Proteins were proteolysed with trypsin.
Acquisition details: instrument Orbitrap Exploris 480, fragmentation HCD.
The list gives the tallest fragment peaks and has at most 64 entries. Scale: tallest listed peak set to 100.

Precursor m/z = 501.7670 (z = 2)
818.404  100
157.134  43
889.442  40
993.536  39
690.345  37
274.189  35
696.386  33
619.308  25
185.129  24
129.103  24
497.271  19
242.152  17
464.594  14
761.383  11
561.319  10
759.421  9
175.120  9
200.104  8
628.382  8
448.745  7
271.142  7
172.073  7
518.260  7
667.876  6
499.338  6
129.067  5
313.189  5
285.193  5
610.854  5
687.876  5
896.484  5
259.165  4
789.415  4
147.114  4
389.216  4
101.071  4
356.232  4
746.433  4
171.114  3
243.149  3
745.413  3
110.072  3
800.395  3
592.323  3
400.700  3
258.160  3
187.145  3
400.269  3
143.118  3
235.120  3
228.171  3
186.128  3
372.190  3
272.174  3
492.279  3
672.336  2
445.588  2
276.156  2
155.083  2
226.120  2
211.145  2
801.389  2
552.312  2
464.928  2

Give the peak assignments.
  175.12 y1 +R
  274.19 y2 +V
  389.22 y3 +D
  518.26 y4 +E
  619.31 y5 +T
  690.35 y6 +A
  761.38 y7 +A
  818.40 y8 +G
  889.44 y9 +A
  185.13 b2 +LA
  242.15 b3 +G
  313.19 b4 +A
  372.19 y3-NH3
  672.34 y6-H2O
  800.40 y8-H2O
  400.70 y8-H2O++
  157.13 a2
  285.19 a4
  101.07 internal-AG-CO
  129.07 internal-AG
  200.10 internal-AGA
  271.14 internal-AGAA

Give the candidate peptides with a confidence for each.
LAGAATEDVR
Assignment confidence: secure
Other candidates: none

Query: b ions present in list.
b2, b3 and b4.

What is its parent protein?
Efflux RND transporter periplasmic adaptor subunit (C3Y92_16865, A0A4P6HQ36, Solidesulfovibrio carbinolicus), residues 367 to 376.